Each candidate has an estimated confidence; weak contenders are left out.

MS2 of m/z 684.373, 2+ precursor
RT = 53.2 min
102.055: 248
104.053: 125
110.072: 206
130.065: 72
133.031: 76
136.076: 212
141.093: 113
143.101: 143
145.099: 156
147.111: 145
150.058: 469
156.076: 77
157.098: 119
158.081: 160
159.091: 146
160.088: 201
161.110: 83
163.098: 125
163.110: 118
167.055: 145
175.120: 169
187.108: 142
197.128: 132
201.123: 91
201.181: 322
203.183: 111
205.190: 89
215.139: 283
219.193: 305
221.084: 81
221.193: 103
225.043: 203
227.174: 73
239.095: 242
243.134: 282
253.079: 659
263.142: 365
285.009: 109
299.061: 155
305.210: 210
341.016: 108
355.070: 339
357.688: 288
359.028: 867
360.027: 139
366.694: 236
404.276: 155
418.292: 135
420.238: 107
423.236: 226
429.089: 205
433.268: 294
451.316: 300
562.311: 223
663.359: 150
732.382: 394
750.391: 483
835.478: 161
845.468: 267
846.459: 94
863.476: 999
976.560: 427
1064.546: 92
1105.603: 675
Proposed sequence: (+304.21)-QETSLIEIM
Conf.: near certain
Chemical formula: C52[13C]7H102N13[15N]O20S; Calculated monoisotopic mass: 1366.7321 Da; Explained intensity: 38%; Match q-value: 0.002; Source protein: Cohesin subunit SA-1 (C7M84_001914, A0A3R7PWJ9); Location: 432-440; Specificity: one end was not made by the enzyme; Order taken from the database: none
Peak assignments:
m/z 863.476: b5
m/z 1105.603: b7
m/z 750.391: b4
m/z 150.058: y1
m/z 976.560: b6
m/z 732.382: b4-H2O
m/z 263.142: y2
m/z 433.268: b1
m/z 845.468: b5-H2O
m/z 102.055: imm E
m/z 562.311: b2
m/z 305.210: cleaved tag
m/z 835.478: a5
m/z 663.359: b3
m/z 104.053: imm M
m/z 846.459: b5-NH3

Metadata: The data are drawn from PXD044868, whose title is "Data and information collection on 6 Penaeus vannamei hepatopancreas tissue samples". Biological source: Penaeus vannamei. Experimental condition: material: hepatopancreas; treatment: white spot syndrome virus infection; time: 12 h post infection. Digestion enzyme: trypsin. Spectrometer: Q Exactive HF.